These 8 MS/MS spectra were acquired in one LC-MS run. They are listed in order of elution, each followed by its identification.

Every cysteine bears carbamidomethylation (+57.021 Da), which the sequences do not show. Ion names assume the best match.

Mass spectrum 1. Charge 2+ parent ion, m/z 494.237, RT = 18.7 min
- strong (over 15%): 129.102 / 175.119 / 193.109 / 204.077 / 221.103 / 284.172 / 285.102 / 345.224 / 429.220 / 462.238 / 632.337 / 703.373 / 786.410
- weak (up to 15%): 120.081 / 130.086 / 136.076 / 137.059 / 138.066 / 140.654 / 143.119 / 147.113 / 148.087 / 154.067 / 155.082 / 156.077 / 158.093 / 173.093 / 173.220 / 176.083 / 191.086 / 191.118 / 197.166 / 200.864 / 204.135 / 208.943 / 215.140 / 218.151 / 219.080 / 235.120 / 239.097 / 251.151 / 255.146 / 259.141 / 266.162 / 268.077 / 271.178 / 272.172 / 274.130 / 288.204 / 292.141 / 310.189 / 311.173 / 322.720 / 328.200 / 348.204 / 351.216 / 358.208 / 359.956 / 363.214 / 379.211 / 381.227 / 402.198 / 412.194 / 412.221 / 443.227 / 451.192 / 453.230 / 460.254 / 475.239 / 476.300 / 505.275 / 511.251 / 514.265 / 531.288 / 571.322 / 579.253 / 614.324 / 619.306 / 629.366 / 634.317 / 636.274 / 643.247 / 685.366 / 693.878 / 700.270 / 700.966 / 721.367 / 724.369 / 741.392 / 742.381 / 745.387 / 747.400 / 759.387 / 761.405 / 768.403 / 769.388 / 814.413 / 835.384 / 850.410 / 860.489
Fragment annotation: 175.119 y1 +R | 288.204 y2 +L | 345.224 y3 +G | 460.254 y4 +D | 531.288 y5 +A | 632.337 y6 +T | 703.373 y7 +A | 850.410 y8 +M(ox) | 285.102 b2 +HM(ox) | 643.247 b6 | 700.270 b7 +G | 158.093 y1-NH3 | 271.178 y2-NH3 | 328.200 y3-NH3 | 443.227 y4-NH3 | 514.265 y5-NH3 | 614.324 y6-H2O | 685.366 y7-H2O | 786.410 y8-CH4SO | 221.103 b2-CH4SO | 292.141 b3-CH4SO | 579.253 b6-CH4SO | 636.274 b7-CH4SO | 462.238 precursor-CH4SO²⁺
First choice: HM(ox)ATADGLR
Confidence: confident, 99%
Matched intensity: 58%
Protein: Neutral alpha-glucosidase AB (GANAB, Q14697)
Location: 580-588
Residues the ladder does not order: none

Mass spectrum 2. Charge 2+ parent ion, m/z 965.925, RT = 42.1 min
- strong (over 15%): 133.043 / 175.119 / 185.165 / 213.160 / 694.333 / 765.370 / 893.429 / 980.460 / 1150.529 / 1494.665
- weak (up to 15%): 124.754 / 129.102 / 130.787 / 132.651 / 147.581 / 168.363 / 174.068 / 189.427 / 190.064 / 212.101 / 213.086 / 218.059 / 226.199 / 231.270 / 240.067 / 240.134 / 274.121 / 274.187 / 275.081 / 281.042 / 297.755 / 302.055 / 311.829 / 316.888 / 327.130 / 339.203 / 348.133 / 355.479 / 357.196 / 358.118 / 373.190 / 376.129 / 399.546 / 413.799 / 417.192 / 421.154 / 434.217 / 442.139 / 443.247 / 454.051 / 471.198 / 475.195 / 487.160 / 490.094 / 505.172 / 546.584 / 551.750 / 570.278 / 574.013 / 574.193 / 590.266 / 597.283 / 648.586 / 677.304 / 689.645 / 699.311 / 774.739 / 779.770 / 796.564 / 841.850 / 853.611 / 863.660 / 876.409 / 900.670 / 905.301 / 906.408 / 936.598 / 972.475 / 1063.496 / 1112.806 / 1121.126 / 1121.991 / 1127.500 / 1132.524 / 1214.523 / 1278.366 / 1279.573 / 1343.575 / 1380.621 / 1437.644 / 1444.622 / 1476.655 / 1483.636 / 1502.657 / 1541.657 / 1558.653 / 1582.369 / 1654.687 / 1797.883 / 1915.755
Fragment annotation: 175.119 y1 +R | 274.187 y2 +V | 434.217 y3 +C | 597.283 y4 +Y | 694.333 y5 +P | 765.370 y6 +A | 893.429 y7 +Q | 980.460 y8 +S | 1127.500 y9 +M(ox) | 1214.523 y10 +S | 1343.575 y11 +E | 1444.622 y12 +T | 1558.653 y14 +GG | 213.160 b2 +VL | 373.190 b3 +C | 417.192 y3-NH3 | 677.304 y5-NH3 | 876.409 y7-NH3 | 1063.496 y9-CH4SO | 1150.529 y10-CH4SO | 1279.573 y11-CH4SO | 1380.621 y12-CH4SO | 1437.644 y13-CH4SO | 1483.636 y13-H2O | 1494.665 y14-CH4SO | 1654.687 y15-CH4SO | 699.311 b7-H2O | 185.165 a2 | 190.064 CG-CO internal | 218.059 CG internal | 274.121 LC internal | 275.081 CGG internal | 376.129 CGGT internal | 421.154 PYC internal | 133.043 C(cam) immonium
First choice: VLCGGTESM(ox)SQAPYCVR
Confidence: confident, 99%
Matched intensity: 73%
Protein: 3-ketoacyl-CoA thiolase, mitochondrial (ACAA2, P42765)
Location: 114-130
Residues the ladder does not order: V1-L2

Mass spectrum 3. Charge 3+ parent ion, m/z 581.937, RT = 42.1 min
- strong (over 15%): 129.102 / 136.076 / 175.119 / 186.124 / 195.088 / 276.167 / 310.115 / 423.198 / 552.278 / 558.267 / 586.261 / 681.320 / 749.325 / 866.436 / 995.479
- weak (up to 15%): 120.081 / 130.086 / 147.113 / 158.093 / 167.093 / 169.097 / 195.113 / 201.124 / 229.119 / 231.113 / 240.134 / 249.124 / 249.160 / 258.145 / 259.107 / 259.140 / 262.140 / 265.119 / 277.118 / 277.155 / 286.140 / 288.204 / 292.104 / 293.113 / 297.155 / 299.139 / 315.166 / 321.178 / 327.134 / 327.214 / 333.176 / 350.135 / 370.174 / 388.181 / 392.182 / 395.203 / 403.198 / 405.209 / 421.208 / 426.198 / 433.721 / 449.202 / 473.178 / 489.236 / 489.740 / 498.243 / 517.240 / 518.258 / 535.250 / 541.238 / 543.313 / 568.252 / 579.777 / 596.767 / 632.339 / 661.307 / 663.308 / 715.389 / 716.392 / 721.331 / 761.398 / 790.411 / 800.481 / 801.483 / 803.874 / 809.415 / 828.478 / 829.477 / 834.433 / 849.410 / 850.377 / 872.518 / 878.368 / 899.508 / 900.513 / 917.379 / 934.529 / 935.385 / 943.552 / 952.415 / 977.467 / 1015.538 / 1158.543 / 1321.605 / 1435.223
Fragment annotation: 175.119 y1 +R | 276.167 y2 +T | 405.209 y3 +E | 552.278 y4 +F | 681.320 y5 +E | 809.415 y6 +K | 866.436 y7 +G | 433.721 y7²⁺ | 995.479 y8 +E | 498.243 y8²⁺ | 1158.543 y9 +Y | 579.777 y9²⁺ | 1321.605 y10 +Y | 661.307 y10²⁺ | 517.240 y12³⁺ +DL | 803.874 y13²⁺ +G | 195.088 b2 +HG | 310.115 b3 +D | 423.198 b4 +L | 586.261 b5 +Y | 749.325 b6 +Y | 878.368 b7 +E | 935.385 b8 +G | 596.767 b10²⁺ +KE | 158.093 y1-NH3 | 259.140 y2-NH3 | 388.181 y3-NH3 | 535.250 y4-NH3 | 663.308 y5-H2O | 849.410 y7-NH3 | 977.467 y8-H2O | 489.236 y8-H2O²⁺ | 292.104 b3-H2O | 568.252 b5-H2O | 917.379 b8-H2O | 167.093 a2 | 395.203 a4 | 558.267 a5 | 721.331 a6 | 850.377 a7 | 186.124 GK internal | 201.124 DL-CO internal | 229.119 DL internal | 240.134 KE-H2O internal | 249.124 EF-CO internal | 249.160 LY-CO internal | 258.145 KE internal | 259.107 EF-H2O internal | 265.119 YE-CO internal | 277.118 EF internal | 277.155 LY internal | 286.140 GDL internal | 293.113 YE internal | 297.155 EGK-H2O internal | 299.139 YY-CO internal | 315.166 EGK internal | 327.134 YY internal | 350.135 YEG internal | 392.182 DLY internal | 449.202 GDLY internal | 120.081 F immonium | 136.076 Y immonium
First choice: HGDLYYEGKEFETR
Confidence: confident, 99%
Matched intensity: 79%
Protein: Splicing factor 3B subunit 2 (SF3B2, Q13435)
Location: 587-600
Residues the ladder does not order: none

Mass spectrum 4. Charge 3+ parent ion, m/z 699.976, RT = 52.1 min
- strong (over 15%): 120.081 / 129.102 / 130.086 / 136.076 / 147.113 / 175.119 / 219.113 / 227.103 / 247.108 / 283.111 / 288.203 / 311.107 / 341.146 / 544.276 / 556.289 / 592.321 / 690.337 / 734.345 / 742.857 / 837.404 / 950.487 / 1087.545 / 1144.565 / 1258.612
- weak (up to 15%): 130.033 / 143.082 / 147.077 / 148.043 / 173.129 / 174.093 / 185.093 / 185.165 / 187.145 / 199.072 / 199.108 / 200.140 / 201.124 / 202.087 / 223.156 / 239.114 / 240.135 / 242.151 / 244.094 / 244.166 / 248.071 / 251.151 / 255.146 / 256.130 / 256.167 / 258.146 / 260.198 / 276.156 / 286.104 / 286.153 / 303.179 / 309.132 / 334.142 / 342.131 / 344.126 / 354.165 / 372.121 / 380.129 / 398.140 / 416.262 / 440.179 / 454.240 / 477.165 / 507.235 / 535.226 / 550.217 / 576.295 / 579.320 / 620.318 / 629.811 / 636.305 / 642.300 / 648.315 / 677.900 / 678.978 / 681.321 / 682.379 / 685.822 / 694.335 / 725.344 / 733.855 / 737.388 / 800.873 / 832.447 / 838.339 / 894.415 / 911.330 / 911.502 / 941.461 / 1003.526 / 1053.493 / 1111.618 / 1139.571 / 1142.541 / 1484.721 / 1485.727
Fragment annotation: 175.119 y1 +R | 303.179 y2 +Q | 416.262 y3 +I | 576.295 y4 +C | 690.337 y5 +N | 837.404 y6 +F | 950.487 y7 +I | 1087.545 y8 +H | 544.276 y8²⁺ | 1144.565 y9 +G | 1258.612 y10 +N | 629.811 y10²⁺ | 694.335 y11²⁺ +E | 1484.721 y12 +P | 742.857 y12²⁺ | 894.415 y15²⁺ +STD | 311.107 b2 +M(ox)Y | 398.140 b3 +S | 286.153 y2-NH3 | 685.822 y11-NH3²⁺ | 733.855 y12-H2O²⁺ | 734.345 y12-NH3²⁺ | 247.108 b2-CH4SO | 334.142 b3-CH4SO | 380.129 b3-H2O | 550.217 b5-CH4SO | 283.111 a2 | 199.108 PE-CO internal | 223.156 HI-CO internal | 227.103 PE internal | 242.151 IQ internal | 244.094 EN internal | 251.151 HI internal | 309.132 NGH internal | 341.146 PEN internal | 342.131 DPE internal | 535.226 PENGH internal | 648.315 PENGHI internal | 120.081 F immonium | 136.076 Y immonium | 1485.727 y12 isotope
First choice: M(ox)YSTDPENGHIFNCIQR
Confidence: confident, 99%
Matched intensity: 58%
Protein: Glutathione S-transferase 3, mitochondrial (MGST3, O14880)
Location: 43-59
Residues the ladder does not order: M1-Y2, T4-D5

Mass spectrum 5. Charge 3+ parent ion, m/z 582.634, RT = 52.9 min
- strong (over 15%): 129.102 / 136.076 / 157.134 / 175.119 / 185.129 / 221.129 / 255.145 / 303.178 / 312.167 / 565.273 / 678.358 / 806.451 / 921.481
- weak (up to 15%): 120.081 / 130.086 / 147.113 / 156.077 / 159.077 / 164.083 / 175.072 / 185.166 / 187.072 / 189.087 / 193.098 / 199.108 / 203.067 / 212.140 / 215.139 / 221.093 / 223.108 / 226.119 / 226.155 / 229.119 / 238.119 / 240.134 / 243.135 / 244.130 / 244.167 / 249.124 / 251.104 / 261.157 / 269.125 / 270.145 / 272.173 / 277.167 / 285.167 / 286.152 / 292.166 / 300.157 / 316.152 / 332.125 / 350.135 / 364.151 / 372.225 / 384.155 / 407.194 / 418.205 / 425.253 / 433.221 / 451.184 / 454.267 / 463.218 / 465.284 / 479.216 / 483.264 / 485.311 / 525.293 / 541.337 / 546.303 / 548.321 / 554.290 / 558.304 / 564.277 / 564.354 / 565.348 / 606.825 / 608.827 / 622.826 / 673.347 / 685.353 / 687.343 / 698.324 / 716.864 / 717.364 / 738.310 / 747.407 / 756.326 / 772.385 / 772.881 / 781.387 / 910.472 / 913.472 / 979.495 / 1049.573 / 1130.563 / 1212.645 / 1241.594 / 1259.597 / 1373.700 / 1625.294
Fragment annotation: 175.119 y1 +R | 303.178 y2 +Q | 418.205 y3 +D | 565.273 y4 +F | 678.358 y5 +L | 806.451 y6 +K | 921.481 y7 +D | 1049.573 y8 +K | 525.293 y8²⁺ | 1212.645 y9 +Y | 606.825 y9²⁺ | 716.864 y11²⁺ +GY | 781.387 y12²⁺ +E | 185.129 b2 +AL | 285.167 y2-H2O | 286.152 y2-NH3 | 772.385 y12-H2O²⁺ | 772.881 y12-NH3²⁺ | 157.134 a2 | 159.077 EG-CO internal | 187.072 EG internal | 193.098 GY-CO internal | 215.139 LE-CO internal | 221.093 GY internal | 243.135 LE internal | 244.130 KD internal | 292.166 YK internal | 300.157 LEG internal | 332.125 EGY-H2O internal | 350.135 EGY internal | 372.225 KDK internal | 384.155 GYY internal | 407.194 YKD internal | 463.218 LEGY internal | 485.311 KDKL internal | 120.081 F immonium | 136.076 Y immonium | 717.364 y11²⁺ isotope
First choice: ALEGYYKDKLFDQR
Confidence: confident, 99%
Matched intensity: 58%
Protein: Peptidyl-prolyl cis-trans isomerase FKBP4 (FKBP4, Q02790)
Location: 173-186
Residues the ladder does not order: A1-L2, G4-Y5

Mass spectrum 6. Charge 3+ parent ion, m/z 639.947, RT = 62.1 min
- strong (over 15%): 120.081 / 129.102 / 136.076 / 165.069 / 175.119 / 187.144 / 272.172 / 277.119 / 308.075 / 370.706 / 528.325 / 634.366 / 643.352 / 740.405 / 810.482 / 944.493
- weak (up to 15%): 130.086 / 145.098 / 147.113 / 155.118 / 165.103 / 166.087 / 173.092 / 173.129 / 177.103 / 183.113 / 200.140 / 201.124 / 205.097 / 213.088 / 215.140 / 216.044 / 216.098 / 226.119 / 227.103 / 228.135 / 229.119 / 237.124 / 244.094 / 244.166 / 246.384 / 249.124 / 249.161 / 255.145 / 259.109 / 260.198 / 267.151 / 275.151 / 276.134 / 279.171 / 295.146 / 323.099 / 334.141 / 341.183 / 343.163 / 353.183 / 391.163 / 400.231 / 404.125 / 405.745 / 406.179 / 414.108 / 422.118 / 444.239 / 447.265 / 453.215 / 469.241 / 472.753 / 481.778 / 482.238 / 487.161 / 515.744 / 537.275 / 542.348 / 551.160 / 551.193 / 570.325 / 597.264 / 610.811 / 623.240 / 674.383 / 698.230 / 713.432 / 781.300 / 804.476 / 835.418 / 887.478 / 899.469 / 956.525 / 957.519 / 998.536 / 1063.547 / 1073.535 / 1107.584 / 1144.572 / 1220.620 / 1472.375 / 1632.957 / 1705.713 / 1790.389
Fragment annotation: 175.119 y1 +R | 272.172 y2 +P | 400.231 y3 +Q | 528.325 y4 +K | 643.352 y5 +D | 740.405 y6 +P | 370.706 y6²⁺ | 887.478 y7 +F | 444.239 y7²⁺ | 944.493 y8 +G | 472.753 y8²⁺ | 1073.535 y9 +E | 537.275 y9²⁺ | 1220.620 y10 +F | 610.811 y10²⁺ | 308.075 b2 +M(ox)C | 422.118 b3 +N | 551.160 b4 +E | 698.230 b5 +F | 255.145 y2-NH3 | 487.161 b4-CH4SO | 781.300 b6-CH4SO | 177.103 GF-CO internal | 205.097 GF internal | 213.088 PD internal | 216.098 NE-CO internal | 226.119 QP internal | 244.094 NE internal | 249.124 EF-CO internal | 259.109 EF-H2O internal | 267.151 FF-CO internal | 277.119 EF internal | 295.146 FF internal | 334.141 FEG internal | 341.183 PDK internal | 391.163 NEF internal | 404.125 CNE internal | 469.241 PDKQ internal | 551.193 CNEF internal | 120.081 F immonium
First choice: M(ox)CNEFFEGFPDKQPR
Confidence: confident, 99%
Matched intensity: 56%
Protein: Protein S100-A4 (S100A4, P26447)
Location: 85-99
Residues the ladder does not order: M1-C2

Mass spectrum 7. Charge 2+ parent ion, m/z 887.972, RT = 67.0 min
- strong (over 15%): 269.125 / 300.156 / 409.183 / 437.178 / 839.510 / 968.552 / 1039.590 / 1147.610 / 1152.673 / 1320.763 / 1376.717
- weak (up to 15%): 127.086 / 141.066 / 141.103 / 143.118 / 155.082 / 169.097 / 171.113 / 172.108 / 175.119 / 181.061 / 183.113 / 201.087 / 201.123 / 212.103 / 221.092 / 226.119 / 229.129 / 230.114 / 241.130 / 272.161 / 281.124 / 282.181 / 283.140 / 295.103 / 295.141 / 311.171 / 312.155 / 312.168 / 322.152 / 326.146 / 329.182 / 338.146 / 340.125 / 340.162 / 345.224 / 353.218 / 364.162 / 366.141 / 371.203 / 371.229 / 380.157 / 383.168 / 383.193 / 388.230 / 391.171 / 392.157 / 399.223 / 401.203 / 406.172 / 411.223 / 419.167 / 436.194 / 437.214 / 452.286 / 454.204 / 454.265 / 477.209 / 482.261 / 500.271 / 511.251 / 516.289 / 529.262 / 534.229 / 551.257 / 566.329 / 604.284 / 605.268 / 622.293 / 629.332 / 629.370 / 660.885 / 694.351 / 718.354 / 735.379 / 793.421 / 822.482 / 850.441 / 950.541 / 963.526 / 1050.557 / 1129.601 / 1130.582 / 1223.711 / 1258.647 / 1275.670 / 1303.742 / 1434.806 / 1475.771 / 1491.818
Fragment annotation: 175.119 y1 +R | 388.230 y3 +NV | 516.289 y4 +Q | 629.370 y5 +I | 839.510 y7 +PL | 968.552 y8 +E | 1039.590 y9 +A | 1152.673 y10 +L | 1223.711 y11 +A | 1320.763 y12 +P | 660.885 y12²⁺ | 1434.806 y13 +N | 1491.818 y14 +G | 283.140 b4 | 340.162 b5 +G | 454.204 b6 +N | 551.257 b7 +P | 622.293 b8 +A | 735.379 b9 +L | 371.203 y3-NH3 | 822.482 y7-NH3 | 950.541 y8-H2O | 1303.742 y12-NH3 | 322.152 b5-H2O | 436.194 b6-H2O | 437.178 b6-NH3 | 534.229 b7-NH3 | 604.284 b8-H2O | 605.268 b8-NH3 | 718.354 b9-NH3 | 312.168 a5 | 127.086 GP-CO internal | 141.103 PA-CO internal | 155.082 GP internal | 169.097 PA internal | 201.087 AE internal | 212.103 NP internal | 269.125 PGN internal | 282.181 PAL internal | 326.146 GPGN internal | 353.218 PALA internal | 411.223 LAEP internal | 437.214 PGNPA internal | 452.286 PLIQ internal | 482.261 PALAE internal | 566.329 PLIQN internal
First choice: AGGPGNPALAEPLIQNVR selected as M+1
Confidence: probable, 90%
Matched intensity: 58%
Protein: Carbamoyl-phosphate synthase [ammonia], mitochondrial (CPS1, P31327)
Location: 262-279
Residues the ladder does not order: A1-P4, P12-L13, N16-V17
Apparently also in the isolation window: VAEVTQPSLGVGYELGR (2+, m/z 887.97): 171.113 b2 | 300.156 b3 | 345.224 y3 | 399.223 b4 | 500.271 b5 | 694.351 y6 | 793.421 y7 | 850.441 y8 | 963.526 y9 | 1050.557 y10 | 1147.610 y11 | 1275.670 y12 | 1376.717 y13

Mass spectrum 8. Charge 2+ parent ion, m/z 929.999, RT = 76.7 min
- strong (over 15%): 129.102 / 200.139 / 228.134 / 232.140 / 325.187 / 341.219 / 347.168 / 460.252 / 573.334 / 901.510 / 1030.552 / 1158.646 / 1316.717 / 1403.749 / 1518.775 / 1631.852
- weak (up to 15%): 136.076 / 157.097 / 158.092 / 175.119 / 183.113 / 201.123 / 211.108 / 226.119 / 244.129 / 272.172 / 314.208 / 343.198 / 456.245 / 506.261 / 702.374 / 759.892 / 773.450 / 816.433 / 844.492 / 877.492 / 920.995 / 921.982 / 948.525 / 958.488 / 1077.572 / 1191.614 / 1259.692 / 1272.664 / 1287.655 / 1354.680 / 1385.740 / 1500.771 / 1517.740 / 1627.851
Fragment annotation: 175.119 y1 +R | 232.140 y2 +G | 347.168 y3 +D | 460.252 y4 +L | 573.334 y5 +L | 773.450 y7 +SI | 844.492 y8 +A | 901.510 y9 +G | 1030.552 y10 +E | 1158.646 y11 +K | 1259.692 y12 +T | 1316.717 y13 +G | 1403.749 y14 +S | 702.374 y14²⁺ | 1518.775 y15 +D | 759.892 y15²⁺ | 1631.852 y16 +I | 816.433 y16²⁺ | 228.134 b2 +NL | 341.219 b3 +I | 456.245 b4 +D | 958.488 b9 | 1627.851 b16 | 158.092 y1-NH3 | 1385.740 y14-H2O | 1500.771 y15-H2O | 211.108 b2-NH3 | 200.139 a2 | 920.995 precursor-H2O²⁺ | 183.113 SI-H2O internal | 201.123 SI internal | 314.208 SIL internal
First choice: NLIDSGTKEGASILLDGR
Confidence: confident, 99%
Matched intensity: 82%
Protein: Methylmalonate-semialdehyde/malonate-semialdehyde dehydrogenase [acylating], mitochondrial (ALDH6A1, Q02252)
Location: 369-386
Residues the ladder does not order: N1-L2, S12-I13

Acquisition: The sample was sourced from Homo sapiens. Experimental condition: clinical group: histologically normal; time: fetal; material: liver; extract: basic reversed-phase peptide fractionation; method: basic reversed-phase fractionation, LTQ Orbitrap Elite; fraction: 09. The method of fragmentation was HCD.